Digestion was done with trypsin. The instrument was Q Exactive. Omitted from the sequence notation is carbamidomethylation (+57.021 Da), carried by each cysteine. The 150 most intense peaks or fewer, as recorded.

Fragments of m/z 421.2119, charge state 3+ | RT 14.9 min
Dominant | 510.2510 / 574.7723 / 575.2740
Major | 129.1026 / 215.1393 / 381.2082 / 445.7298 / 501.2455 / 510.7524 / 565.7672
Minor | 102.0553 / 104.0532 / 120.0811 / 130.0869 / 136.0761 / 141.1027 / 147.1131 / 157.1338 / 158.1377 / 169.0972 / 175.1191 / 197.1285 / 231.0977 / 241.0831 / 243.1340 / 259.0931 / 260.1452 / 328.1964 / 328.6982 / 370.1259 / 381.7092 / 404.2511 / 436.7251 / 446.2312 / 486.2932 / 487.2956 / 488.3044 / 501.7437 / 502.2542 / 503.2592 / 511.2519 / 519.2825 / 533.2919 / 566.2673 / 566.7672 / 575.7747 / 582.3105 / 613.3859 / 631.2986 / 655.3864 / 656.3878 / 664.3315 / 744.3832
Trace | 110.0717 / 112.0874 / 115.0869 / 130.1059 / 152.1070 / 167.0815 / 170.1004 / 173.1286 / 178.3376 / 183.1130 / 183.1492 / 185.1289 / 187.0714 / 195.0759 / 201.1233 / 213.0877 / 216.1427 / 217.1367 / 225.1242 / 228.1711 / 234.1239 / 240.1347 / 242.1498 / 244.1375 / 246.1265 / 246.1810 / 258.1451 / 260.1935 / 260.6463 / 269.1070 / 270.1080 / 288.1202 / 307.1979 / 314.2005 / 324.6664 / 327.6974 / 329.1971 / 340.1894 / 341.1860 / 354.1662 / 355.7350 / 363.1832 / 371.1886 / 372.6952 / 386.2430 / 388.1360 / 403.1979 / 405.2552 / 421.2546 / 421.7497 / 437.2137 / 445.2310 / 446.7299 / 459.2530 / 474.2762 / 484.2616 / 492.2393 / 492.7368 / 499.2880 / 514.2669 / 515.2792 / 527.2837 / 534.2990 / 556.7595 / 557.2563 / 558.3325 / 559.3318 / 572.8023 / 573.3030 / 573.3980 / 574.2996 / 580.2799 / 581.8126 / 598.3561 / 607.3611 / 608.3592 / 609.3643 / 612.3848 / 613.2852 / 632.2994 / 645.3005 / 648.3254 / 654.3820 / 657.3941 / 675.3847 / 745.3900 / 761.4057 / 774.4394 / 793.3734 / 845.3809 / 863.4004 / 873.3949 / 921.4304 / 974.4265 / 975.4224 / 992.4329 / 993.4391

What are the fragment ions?
175.1191 -> y1 +R, 519.2825 -> y4 +GMR, 260.1452 -> y4++, 648.3254 -> y5 +E, 324.6664 -> y5++, 761.4057 -> y6 +L, 381.2082 -> y6++, 445.7298 -> y7++ +E, 510.2510 -> y8++ +E, 574.7723 -> y9++ +E, 243.1340 -> b2 +LE, 445.2310 -> y3-NH3, 631.2986 -> y5-NH3, 744.3832 -> y6-NH3, 372.6952 -> y6-NH3++, 436.7251 -> y7-H2O++, 437.2137 -> y7-NH3++, 501.2455 -> y8-H2O++, 565.7672 -> y9-H2O++, 225.1242 -> b2-H2O, 354.1662 -> b3-H2O, 215.1393 -> a2, 187.0714 -> internal EG, 231.0977 -> internal EE-CO, 241.0831 -> internal EE-H2O, 259.0931 -> internal EE, 370.1259 -> internal EEE-H2O, 388.1360 -> internal EEE, 102.0553 -> immonium E, 104.0532 -> immonium M, 112.0874 -> immonium R-NH3, 216.1427 -> a2 isotope, 244.1375 -> b2 isotope, 260.6463 -> y4++ isotope, 381.7092 -> y6++ isotope, 446.2312 -> y7++ isotope, 446.7299 -> y7++ 2nd isotope, 501.7437 -> y8-H2O++ isotope, 510.7524 -> y8++ isotope, 511.2519 -> y8++ 2nd isotope, 566.2673 -> y9-H2O++ isotope, 566.7672 -> y9-H2O++ 2nd isotope, 575.2740 -> y9++ isotope, 575.7747 -> y9++ 2nd isotope, 632.2994 -> y5-NH3 isotope, 745.3900 -> y6-NH3 isotope

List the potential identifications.
1. LEEELEGMRR 99%

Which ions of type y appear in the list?
y1, y4, y5, y6, y7, y8 and y9.

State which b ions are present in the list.
b2.

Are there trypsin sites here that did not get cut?
Yes; the enzyme missed 1, after R9.

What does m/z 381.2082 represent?
What appears at m/z 381.2082 is y6++, namely the last 6 residues (LEGMRR), charge 2+.